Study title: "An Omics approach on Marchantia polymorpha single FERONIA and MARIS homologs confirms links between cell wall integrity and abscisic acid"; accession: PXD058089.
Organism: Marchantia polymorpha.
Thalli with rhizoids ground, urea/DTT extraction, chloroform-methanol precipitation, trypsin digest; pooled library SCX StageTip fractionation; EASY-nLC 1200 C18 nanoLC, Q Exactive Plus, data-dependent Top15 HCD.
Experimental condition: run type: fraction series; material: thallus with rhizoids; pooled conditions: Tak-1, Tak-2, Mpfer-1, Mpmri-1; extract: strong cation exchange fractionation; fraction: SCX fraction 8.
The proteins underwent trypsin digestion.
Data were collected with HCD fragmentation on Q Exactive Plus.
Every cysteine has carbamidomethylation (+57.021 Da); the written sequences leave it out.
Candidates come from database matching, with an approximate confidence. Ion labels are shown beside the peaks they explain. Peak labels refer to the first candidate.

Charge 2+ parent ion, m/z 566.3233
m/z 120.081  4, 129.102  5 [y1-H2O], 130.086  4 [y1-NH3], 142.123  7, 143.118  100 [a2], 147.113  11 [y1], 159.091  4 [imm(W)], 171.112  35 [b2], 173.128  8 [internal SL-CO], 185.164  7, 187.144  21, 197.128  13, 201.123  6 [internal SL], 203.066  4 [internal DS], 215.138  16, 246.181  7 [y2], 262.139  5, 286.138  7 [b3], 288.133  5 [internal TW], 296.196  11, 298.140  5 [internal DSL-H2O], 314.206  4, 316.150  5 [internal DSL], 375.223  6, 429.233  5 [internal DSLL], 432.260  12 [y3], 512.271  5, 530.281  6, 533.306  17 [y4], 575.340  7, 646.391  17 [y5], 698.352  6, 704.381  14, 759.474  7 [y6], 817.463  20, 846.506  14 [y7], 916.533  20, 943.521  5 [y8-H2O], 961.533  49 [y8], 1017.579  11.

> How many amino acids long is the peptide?
10 amino acid residues.

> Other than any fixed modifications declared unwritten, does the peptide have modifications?
The answer is no.

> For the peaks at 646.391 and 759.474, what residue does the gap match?
Between the peaks lies a gap of 113.083, matching leucine or isoleucine (L/I), for which the residue mass is 113.084.

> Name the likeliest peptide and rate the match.
AVDSLLTWVK (0.99)
Probably co-isolated: ITVIESLLDK (2+, m/z 565.84): 215.138 is b2, 262.139 is y2, 314.206 is b3, 375.223 is y3, 575.340 is y5, 704.381 is y6, 817.463 is y7, 916.533 is y8, 1017.579 is y9